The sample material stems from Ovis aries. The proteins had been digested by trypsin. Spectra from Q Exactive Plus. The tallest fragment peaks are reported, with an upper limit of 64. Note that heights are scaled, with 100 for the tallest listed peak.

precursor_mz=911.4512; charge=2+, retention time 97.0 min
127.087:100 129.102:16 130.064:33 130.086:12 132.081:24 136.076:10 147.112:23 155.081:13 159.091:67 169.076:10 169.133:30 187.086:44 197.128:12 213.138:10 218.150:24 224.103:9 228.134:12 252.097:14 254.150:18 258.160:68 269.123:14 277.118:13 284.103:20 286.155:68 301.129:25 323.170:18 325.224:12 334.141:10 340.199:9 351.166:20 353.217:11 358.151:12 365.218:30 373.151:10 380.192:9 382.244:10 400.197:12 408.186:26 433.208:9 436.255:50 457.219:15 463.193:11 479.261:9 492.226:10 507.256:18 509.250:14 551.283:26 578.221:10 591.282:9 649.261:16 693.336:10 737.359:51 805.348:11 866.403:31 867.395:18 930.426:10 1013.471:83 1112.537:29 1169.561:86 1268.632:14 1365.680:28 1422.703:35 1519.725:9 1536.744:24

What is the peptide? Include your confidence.
VWNGPVGVFEWDAFAK
Assignment confidence: 0.99
Could also be: -

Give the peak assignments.
internal-GP-CO	127.087
y1-H2O	129.102
y1-NH3	130.086
y1	147.112
internal-GP	155.081
imm(W)	159.091
internal-PV-CO	169.133
internal-PV	197.128
y2	218.150
internal-GPV	254.150
a2	258.160
internal-NGP	269.123
internal-FE	277.118
b2	286.155
internal-WN	301.129
internal-DAF	334.141
internal-PVGV	353.217
internal-WNG	358.151
y3	365.218
internal-WDA	373.151
b3	400.197
internal-GVFE	433.208
y4	436.255
b4	457.219
internal-FEW	463.193
y5	551.283
internal-FEWD	578.221
b7-NH3	693.336
y6	737.359
y7	866.403
y8	1013.471
y9	1112.537
y10	1169.561
y11	1268.632
y12	1365.680
y13	1422.703
y14-NH3	1519.725
y14	1536.744

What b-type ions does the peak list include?
b2, b3 and b4.